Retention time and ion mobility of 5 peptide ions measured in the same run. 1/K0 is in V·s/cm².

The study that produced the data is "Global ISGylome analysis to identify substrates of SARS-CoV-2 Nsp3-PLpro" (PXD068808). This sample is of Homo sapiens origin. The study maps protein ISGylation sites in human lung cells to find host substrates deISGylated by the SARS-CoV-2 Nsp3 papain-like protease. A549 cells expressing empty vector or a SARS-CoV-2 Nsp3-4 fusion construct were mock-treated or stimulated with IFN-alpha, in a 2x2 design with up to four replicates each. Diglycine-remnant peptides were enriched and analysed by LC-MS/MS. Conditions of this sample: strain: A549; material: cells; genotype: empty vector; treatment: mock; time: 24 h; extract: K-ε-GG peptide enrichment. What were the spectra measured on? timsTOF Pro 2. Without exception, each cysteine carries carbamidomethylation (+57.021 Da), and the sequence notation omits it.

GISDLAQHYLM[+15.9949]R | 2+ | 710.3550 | 35.9 min | 0.983
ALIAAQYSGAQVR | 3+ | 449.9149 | 29.7 min | 0.761
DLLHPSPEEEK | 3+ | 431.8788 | 25.8 min | 0.729
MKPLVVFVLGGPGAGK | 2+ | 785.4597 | 42.4 min | 0.985
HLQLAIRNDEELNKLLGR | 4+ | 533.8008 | 36.6 min | 0.789